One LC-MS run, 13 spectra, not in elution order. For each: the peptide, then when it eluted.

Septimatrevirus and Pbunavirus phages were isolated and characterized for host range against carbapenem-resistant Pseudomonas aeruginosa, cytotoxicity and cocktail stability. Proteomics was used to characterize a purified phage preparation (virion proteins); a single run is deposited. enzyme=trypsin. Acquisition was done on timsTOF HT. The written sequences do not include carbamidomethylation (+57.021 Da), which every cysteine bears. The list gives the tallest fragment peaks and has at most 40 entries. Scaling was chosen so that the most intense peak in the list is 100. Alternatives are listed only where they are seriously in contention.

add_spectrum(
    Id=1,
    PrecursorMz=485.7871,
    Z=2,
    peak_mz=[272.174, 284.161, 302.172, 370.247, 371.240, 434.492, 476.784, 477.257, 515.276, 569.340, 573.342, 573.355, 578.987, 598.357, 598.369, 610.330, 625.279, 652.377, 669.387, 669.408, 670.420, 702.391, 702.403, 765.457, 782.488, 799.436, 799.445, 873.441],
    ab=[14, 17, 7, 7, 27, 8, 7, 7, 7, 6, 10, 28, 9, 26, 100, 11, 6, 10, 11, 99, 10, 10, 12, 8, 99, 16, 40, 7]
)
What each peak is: 272.17 is y2; 371.24 is y3; 598.37 is y5; 669.41 is y6; 782.49 is y7; 302.17 is b3; 652.38 is y6-NH3; 765.46 is y7-NH3; 284.16 is b3-H2O; 476.78 is p-H2O++
Shortlist: {"STLANLVPR": 0.99}
RT: 58.4 min

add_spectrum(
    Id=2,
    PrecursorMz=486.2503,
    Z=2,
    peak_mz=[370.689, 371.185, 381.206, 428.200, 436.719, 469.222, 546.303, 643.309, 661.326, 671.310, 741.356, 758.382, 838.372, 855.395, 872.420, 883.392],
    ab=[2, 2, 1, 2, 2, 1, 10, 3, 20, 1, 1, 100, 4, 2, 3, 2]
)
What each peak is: 546.30 is y5; 661.33 is y6; 758.38 is y7; 872.42 is y8; 436.72 is y8++; 643.31 is y6-H2O; 741.36 is y7-NH3; 370.69 is y7-H2O++; 371.19 is y7-NH3++; 855.40 is y8-NH3; 428.20 is y8-NH3++
Shortlist: {"VNPDGSQVR": 0.99}
RT: 22.5 min

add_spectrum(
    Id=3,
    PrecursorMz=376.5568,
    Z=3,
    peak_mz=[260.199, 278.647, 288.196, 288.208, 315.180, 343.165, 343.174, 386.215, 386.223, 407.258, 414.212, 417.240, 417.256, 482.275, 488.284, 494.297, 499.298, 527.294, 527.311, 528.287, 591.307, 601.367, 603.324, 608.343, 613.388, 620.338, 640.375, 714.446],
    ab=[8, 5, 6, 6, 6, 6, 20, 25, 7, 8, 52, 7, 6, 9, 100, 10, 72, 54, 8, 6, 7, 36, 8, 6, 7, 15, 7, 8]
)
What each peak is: 288.21 is y2; 417.24 is y3; 488.28 is y4; 601.37 is y5; 714.45 is y6; 343.17 is b3; 414.21 is b4; 527.29 is b5; 640.38 is b6; 315.18 is a3; 386.22 is a4; 499.30 is a5
Shortlist: {"RGEALIAELR": 0.99}
RT: 52.9 min

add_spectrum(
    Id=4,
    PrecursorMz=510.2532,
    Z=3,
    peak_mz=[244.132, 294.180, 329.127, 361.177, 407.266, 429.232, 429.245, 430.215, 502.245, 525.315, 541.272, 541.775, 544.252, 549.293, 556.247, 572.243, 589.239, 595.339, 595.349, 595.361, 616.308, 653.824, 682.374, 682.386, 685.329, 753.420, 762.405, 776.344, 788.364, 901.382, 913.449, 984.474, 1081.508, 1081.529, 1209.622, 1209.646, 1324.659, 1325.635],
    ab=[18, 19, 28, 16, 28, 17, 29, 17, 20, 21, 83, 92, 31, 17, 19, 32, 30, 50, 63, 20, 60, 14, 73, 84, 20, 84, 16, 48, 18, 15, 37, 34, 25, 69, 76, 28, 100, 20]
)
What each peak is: 294.18 is y2; 407.27 is y3; 595.35 is y5; 682.37 is y6; 753.42 is y7; 913.45 is y8; 984.47 is y9; 1081.53 is y10; 541.27 is y10++; 1209.62 is y11; 1324.66 is y12; 616.31 is b6; 776.34 is b7; 653.82 is y12-H2O++; 430.22 is b4-H2O; 329.13 is int. PAC; 541.78 is y10++ isotope
Shortlist: {"GFDKPACASSTLFK": 0.99}
RT: 51.9 min

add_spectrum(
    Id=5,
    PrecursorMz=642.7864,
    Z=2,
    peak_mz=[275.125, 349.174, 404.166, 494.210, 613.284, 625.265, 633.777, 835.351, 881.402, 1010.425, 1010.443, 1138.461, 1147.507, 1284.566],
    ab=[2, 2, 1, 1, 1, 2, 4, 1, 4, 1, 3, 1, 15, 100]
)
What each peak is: 349.17 is y3; 613.28 is y5; 881.40 is y8; 1010.44 is y9; 1147.51 is y10; 275.13 is b2; 404.17 is b3; 835.35 is b7; 1138.46 is b10; 633.78 is p-H2O++; 1284.57 is p
Shortlist: {"HHEGPNYTSDK": 0.99}
RT: 18.7 min

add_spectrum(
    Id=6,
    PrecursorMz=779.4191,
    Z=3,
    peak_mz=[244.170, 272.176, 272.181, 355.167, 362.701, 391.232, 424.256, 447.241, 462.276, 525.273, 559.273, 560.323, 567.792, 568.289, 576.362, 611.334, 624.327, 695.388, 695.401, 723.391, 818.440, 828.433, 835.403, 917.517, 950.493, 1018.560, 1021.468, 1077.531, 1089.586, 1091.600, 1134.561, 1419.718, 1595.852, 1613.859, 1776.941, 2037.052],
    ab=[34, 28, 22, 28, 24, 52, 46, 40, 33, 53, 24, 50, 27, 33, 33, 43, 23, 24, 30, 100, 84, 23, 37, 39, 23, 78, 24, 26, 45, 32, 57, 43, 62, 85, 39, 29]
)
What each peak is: 244.17 is y2; 391.23 is y3; 462.28 is y4; 818.44 is y7; 917.52 is y8; 1018.56 is y9; 1089.59 is y10; 1613.86 is y15; 1776.94 is y16; 2037.05 is y18; 447.24 is b3; 560.32 is b4; 723.39 is b5; 1077.53 is b8; 1134.56 is b9; 1419.72 is b12; 1595.85 is y15-H2O; 272.18 is a2
Shortlist: {"WLFIYPEQGIATVNEIAFPK": 0.99}
RT: 104.2 min

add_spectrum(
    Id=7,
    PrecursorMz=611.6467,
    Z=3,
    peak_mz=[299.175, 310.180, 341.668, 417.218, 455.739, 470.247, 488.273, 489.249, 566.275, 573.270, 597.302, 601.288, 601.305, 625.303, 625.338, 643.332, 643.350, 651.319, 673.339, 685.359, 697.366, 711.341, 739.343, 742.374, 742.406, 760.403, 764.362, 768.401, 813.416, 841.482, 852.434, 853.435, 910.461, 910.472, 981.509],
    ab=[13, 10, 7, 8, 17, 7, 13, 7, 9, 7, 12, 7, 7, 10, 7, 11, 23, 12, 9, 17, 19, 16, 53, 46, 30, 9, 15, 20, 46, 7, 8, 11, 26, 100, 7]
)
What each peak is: 310.18 is y2; 685.36 is y5; 742.37 is y6; 813.42 is y7; 910.47 is y8; 455.74 is y8++; 981.51 is y9; 299.18 is b3; 625.30 is b5; 739.34 is b7; 852.43 is b8; 597.30 is a5; 601.31 is int. PAGLFD
Shortlist: {"AQVYYGGLAPAGLFDYK": 0.99}
RT: 83.0 min

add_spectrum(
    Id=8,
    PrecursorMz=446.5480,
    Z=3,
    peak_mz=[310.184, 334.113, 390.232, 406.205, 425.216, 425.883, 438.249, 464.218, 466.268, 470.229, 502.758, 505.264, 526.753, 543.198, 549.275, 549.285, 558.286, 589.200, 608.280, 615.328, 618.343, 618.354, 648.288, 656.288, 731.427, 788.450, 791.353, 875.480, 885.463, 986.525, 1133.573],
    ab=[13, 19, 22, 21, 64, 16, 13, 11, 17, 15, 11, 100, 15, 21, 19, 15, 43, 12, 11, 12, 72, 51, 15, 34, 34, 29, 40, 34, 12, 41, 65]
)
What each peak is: 390.23 is y3; 505.26 is y4; 618.34 is y5; 731.43 is y6; 788.45 is y7; 875.48 is y8; 438.25 is y8++; 502.76 is y9++; 1133.57 is y10; 334.11 is b3; 986.53 is y9-H2O; 558.29 is y10-H2O++; 589.20 is b6-H2O; 656.29 is b7-CH4SO; 425.22 is p-CH4SO+++
Shortlist: {"GM[+15.9949]EESGLIDKDK": 0.99}
RT: 30.0 min

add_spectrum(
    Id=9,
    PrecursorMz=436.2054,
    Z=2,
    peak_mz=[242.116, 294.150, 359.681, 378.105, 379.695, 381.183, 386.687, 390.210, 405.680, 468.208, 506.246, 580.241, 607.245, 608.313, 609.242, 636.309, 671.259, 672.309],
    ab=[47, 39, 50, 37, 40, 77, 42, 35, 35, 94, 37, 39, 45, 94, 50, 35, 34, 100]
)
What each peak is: 294.15 is y2; 381.18 is y3; 468.21 is y4; 672.31 is y6
Shortlist: {"AQGFSSM[+15.9949]K": 0.95}
RT: 21.4 min

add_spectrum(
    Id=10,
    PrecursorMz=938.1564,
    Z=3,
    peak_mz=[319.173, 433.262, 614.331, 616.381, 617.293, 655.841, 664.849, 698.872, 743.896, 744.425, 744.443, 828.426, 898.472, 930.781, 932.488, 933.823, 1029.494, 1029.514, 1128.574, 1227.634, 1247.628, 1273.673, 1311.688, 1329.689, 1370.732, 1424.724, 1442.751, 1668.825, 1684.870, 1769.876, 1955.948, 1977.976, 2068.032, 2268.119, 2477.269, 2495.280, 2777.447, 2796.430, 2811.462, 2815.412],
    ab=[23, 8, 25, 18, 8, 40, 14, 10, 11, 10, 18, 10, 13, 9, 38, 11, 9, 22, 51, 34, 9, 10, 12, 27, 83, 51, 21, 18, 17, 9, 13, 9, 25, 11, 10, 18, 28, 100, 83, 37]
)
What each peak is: 319.17 is y3; 616.38 is y6; 744.44 is y7; 1273.67 is y12; 1370.73 is y13; 1684.87 is y16; 898.47 is b9; 1029.49 is b10; 1128.57 is b11; 1227.63 is b12; 614.33 is b12++; 664.85 is b13++; 1442.75 is b14; 1668.83 is b16; 1769.88 is b17; 1955.95 is b19; 2268.12 is b22; 1247.63 is b24++; 655.84 is b13-H2O++; 1424.72 is b14-H2O; 2477.27 is b24-NH3; 932.49 is p-NH3+++
Shortlist: {"KGVDQVEAAMVVTNPETGEIQALIGSR": 0.99}
RT: 84.3 min

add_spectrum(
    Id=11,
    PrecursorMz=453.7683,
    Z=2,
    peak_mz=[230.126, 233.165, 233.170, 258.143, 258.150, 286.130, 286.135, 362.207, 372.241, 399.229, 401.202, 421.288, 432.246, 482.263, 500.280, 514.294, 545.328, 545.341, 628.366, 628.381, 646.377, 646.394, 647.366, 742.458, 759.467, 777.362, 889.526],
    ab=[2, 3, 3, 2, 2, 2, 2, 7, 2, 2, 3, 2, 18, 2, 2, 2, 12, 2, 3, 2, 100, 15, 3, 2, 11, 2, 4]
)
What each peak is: 432.25 is y4; 545.33 is y5; 646.38 is y6; 759.47 is y7; 362.21 is b3; 258.14 is y2-H2O; 628.37 is y6-H2O; 233.17 is a2
Shortlist: {"FITLGVEK": 0.99}
RT: 89.2 min

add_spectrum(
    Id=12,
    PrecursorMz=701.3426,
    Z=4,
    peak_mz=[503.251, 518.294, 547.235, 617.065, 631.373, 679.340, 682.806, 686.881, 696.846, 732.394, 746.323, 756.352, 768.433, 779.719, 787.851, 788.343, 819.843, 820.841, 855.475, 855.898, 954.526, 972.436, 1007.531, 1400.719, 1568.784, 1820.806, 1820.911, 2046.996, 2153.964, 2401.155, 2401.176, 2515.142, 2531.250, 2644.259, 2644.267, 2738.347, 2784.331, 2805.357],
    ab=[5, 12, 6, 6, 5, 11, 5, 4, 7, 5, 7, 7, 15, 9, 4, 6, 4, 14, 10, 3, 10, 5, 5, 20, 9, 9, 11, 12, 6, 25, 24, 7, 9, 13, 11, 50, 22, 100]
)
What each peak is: 518.29 is y4; 631.37 is y5; 768.43 is y6; 855.48 is y7; 954.53 is y8; 1568.78 is y13; 1820.91 is y15; 2047.00 is y17; 2401.16 is y20; 2644.27 is y22; 756.35 is b7; 746.32 is b13++; 819.84 is b14++; 2515.14 is b22; 2153.96 is b19-H2O; 696.85 is p-H2O++++
Shortlist: {"SADKPEQPEHDQEM[+15.9949]PLVSHLTELR": 0.99}
RT: 54.9 min

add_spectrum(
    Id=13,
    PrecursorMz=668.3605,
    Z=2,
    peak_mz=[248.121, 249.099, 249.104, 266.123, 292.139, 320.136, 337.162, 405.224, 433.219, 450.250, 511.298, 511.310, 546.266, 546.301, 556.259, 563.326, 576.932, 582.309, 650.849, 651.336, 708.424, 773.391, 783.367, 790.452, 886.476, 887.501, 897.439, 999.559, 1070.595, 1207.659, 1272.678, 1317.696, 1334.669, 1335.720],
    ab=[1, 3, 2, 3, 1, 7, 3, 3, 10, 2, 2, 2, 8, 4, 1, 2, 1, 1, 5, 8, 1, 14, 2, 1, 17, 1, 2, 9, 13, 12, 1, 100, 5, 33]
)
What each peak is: 546.27 is y4; 773.39 is y6; 886.48 is y7; 999.56 is y8; 1070.60 is y9; 1207.66 is y10; 266.12 is b2; 337.16 is b3; 450.25 is b4; 563.33 is b5; 790.45 is b7; 249.10 is b2-NH3; 320.14 is b3-NH3; 433.22 is b4-NH3; 546.30 is b5-NH3; 1335.72 is p
Shortlist: {"QHALLNLNQER": 0.99}
RT: 45.1 min